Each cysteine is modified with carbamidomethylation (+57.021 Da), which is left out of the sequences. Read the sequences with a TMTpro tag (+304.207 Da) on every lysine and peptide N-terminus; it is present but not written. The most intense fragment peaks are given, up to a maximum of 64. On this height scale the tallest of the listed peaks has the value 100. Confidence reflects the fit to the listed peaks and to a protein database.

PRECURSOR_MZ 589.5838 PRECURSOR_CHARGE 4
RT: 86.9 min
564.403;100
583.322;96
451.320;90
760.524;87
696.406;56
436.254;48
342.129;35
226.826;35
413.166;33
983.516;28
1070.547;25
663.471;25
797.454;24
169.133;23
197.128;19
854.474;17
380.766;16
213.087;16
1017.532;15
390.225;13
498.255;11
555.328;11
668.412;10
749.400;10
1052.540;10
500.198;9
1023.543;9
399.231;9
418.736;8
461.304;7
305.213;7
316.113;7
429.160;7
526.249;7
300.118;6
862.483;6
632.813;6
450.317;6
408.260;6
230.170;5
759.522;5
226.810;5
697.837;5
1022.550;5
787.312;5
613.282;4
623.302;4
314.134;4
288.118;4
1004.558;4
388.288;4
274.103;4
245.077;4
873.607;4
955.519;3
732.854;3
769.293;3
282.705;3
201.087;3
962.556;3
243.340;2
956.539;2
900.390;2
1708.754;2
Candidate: MFITGESPDEALPVLK
ID confidence: firm
Could also be: none in contention
Modified residues: only the fixed ones; Formula: C95[13C]14H177N19[15N]4O31S; Calculated mass: 2354.3053 Da; Mass error: +0.4 ppm; Explained intensity: 80%; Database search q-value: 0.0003; Protein: L-glutamate gamma-semialdehyde dehydrogenase (putA, Q6MNK1); Taxon: Bdellovibrio bacteriovorus; Stretches of unproven order: P8-A11
Peak assignments: 564.403 [y2]; 583.322 [b2]; 451.320 [y1]; 760.524 [y4]; 696.406 [b3]; 436.254 [b1]; 342.129 [internal PDE]; 413.166 [internal PDEA]; 983.516 [b6]; 1070.547 [b7]; 663.471 [y3]; 797.454 [b4]; 169.133 [internal PV-28]; 197.128 [internal PV]; 854.474 [b5]; 380.766 [y4(2+)]; 213.087 [internal PD]; 555.328 [a2]; 668.412 [a3]; 1052.540 [b7-18]; 305.213 [tag ion]; 316.113 [internal DEA]; 429.160 [internal ESPD]; 526.249 [internal PDEAL]; 300.118 [internal SPD]; 408.260 [a1]; 623.302 [internal PDEALP]; 314.134 [internal ESP]; 288.118 [internal TGE]; 274.103 [internal GES]; 245.077 [internal DE]; 873.607 [y5]; 955.519 [a6]; 282.705 [y2(2+)]; 201.087 [internal EA]

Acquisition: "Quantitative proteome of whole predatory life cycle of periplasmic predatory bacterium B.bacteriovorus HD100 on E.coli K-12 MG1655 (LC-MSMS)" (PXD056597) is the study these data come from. Sample species: Bdellovibrio bacteriovorus HD100. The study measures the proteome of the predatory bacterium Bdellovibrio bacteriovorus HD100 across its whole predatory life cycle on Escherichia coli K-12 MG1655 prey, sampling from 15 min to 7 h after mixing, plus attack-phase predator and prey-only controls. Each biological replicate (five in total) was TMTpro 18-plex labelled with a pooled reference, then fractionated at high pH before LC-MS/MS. Experimental condition: strain: HD100 and K-12 MG1655; material: cell pellet; genotype: wild type; medium: Ca/HEPES buffer. The protease here was trypsin. Mass spectrometer: Orbitrap Fusion Lumos.